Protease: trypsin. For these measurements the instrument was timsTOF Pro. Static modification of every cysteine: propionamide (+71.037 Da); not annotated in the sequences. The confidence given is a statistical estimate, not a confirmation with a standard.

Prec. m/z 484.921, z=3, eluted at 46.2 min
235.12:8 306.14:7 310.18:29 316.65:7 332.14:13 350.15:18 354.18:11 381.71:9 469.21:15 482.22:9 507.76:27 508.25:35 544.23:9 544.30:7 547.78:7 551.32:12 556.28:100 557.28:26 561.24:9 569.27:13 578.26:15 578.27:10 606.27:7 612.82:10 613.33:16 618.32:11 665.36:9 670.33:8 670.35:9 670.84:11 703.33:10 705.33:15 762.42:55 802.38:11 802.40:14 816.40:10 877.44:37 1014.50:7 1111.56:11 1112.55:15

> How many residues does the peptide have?
13 amino acid residues.

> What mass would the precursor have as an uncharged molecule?
In daltons, 1451.741, from (m/z − 1.00728) × 3.

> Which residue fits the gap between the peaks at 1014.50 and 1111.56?
The gap comes to 97.06. The residue that fits is proline (P), residue mass 97.05.

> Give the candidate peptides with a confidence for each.
LDIPHDPNAAVYK
Estimated confidence: confident, 99%
Runners-up: n/a

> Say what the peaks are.
235.12	internal PH
310.18	y2
350.15	internal PHD
354.18	internal PNAA
381.71	y7 2+
507.76	y9 2+
551.32	y5
556.28	y10 2+
561.24	internal PHDPN
612.82	y11 2+
665.36	y6
670.33	y12 2+
762.42	y7
877.44	y8
1014.50	y9
1111.56	y10